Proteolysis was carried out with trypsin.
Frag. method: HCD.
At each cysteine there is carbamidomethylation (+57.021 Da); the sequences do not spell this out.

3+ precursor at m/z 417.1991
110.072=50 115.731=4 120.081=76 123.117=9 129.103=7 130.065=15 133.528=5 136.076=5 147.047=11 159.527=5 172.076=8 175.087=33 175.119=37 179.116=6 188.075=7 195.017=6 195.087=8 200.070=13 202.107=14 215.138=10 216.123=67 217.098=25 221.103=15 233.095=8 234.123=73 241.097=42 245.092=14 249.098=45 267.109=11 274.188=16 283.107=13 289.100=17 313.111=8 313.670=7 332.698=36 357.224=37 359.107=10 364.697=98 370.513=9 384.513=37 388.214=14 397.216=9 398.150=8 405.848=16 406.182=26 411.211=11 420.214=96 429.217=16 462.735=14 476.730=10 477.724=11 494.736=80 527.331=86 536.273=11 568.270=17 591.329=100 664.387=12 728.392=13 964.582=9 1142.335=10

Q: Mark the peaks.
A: 175.119: y1, 274.188: y2, 591.329: y5, 728.392: y6, 364.697: y6++, 429.217: y7++, 494.736: y8++, 568.270: y9++, 357.224: y3-CH4SO, 527.331: y5-CH4SO, 664.387: y6-CH4SO, 332.698: y6-CH4SO++, 397.216: y7-CH4SO++, 420.214: y7-H2O++, 536.273: y9-CH4SO++, 245.092: b2-NH3, 406.182: b7-H2O++, 234.123: a2, 195.087: HG internal, 249.098: EH-H2O internal, 267.109: EH internal, 398.150: MEH internal, 110.072: immonium H, 120.081: immonium F

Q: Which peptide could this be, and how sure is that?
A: NFMEHGLM(+15.99)VR
Estimated confidence: high, 99%
Other contenders: nothing close

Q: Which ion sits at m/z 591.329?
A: The ion y5 accounts for m/z 591.329: the last 5 residues (GLMVR), charge 1+.

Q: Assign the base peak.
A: The peak at m/z 591.329 belongs to y5, i.e. the last 5 residues (GLMVR), charge 1+.

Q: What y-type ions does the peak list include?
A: y1, y2, y5, y6, y7, y8 and y9.